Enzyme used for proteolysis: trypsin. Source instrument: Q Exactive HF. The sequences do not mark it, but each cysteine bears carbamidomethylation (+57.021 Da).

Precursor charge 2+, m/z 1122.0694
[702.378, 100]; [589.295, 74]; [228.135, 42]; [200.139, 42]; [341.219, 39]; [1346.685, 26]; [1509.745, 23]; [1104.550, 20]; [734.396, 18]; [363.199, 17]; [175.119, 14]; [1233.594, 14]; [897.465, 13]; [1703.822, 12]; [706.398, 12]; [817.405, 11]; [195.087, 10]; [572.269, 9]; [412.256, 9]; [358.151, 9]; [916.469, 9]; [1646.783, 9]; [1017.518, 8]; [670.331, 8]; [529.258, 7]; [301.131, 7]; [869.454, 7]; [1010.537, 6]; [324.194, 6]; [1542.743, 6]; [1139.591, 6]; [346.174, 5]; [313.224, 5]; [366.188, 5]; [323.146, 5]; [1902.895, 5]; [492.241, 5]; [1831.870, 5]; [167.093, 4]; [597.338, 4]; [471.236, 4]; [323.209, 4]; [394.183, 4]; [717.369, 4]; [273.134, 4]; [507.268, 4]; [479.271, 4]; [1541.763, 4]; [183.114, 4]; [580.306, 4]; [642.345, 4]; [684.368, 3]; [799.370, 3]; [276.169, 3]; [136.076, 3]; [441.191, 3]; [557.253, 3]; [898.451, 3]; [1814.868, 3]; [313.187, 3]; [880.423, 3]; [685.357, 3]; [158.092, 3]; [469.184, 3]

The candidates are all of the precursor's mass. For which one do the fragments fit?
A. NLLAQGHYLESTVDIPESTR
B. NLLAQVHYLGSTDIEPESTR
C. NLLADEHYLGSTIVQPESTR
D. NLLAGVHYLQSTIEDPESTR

The answer is A, NLLAQGHYLESTVDIPESTR. Ion matches (b and y): 25 for A, 11 for B, 10 for C and 10 for D.

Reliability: confident
Peak identities: 136.076 Y immonium; 158.092 y1-NH3; 167.093 int(GH-CO); 175.119 y1; 195.087 int(GH); 200.139 a2; 228.135 b2; 273.134 int(HY-CO); 276.169 y2; 301.131 int(HY); 313.187 int(LAQ); 313.224 a3; 323.146 int(QGH); 323.209 b3-H2O; 324.194 b3-NH3; 341.219 b3; 346.174 y3-NH3; 358.151 int(GHY); 363.199 y3; 394.183 int(AQGH); 412.256 b4; 471.236 int(GHYL); 492.241 y4; 572.269 y5-NH3; 580.306 b6-NH3; 589.295 y5; 597.338 b6; 684.368 y6-H2O; 685.357 y6-NH3; 702.378 y6; 706.398 a7; 717.369 b7-NH3; 734.396 b7; 817.405 y7; 880.423 b8-NH3; 897.465 b8; 916.469 y8; 1010.537 b9; 1017.518 y9; 1104.550 y10; 1139.591 b10; 1233.594 y11; 1346.685 y12; 1509.745 y13; 1541.763 b14; 1646.783 y14; 1703.822 y15; 1814.868 y16-NH3; 1831.870 y16